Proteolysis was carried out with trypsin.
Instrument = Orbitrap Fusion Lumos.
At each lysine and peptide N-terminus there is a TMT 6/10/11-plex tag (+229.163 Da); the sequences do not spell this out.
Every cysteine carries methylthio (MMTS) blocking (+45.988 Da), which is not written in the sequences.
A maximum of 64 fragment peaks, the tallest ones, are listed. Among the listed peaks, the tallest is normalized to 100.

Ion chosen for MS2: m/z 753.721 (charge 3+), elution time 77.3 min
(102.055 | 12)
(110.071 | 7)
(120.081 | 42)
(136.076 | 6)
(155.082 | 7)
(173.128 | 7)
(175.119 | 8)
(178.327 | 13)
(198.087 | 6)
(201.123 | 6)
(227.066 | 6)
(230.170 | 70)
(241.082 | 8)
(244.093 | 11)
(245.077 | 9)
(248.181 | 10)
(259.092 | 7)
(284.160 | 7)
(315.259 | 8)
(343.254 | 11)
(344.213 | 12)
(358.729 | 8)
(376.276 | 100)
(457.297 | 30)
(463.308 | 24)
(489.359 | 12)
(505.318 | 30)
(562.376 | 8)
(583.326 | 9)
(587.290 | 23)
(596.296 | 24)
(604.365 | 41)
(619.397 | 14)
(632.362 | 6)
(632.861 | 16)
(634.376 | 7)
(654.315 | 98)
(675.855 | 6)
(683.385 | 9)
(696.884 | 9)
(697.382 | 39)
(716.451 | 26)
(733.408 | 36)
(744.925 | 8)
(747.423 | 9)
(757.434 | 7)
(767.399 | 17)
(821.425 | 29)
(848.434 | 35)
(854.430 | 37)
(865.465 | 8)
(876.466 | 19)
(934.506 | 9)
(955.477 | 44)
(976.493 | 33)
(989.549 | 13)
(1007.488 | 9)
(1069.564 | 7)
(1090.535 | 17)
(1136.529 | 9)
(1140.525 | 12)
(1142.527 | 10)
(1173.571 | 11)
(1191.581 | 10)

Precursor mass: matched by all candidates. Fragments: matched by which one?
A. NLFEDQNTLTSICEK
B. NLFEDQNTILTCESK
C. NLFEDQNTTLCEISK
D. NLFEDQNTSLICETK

A, i.e. NLFEDQNTLTSICEK. Matched fragment ions of the b and y series: 14 for A, 11 for B, 11 for C and 9 for D.

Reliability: 0.99
Fragment assignments:
y1: 376.276
y3: 654.315
cleaved tag: 230.170
y6: 955.477
F immonium: 120.081
b3: 604.365
y5: 854.430
b4: 733.408
b5: 848.434
b6: 976.493
y2: 505.318
b2: 457.297
y4: 767.399
b7: 1090.535
b1: 344.213
E immonium: 102.055
b8-H2O: 1173.571
DQ internal: 244.093
b8: 1191.581
ED internal: 245.077
SI-CO internal: 173.128
SI internal: 201.123
ED-H2O internal: 227.066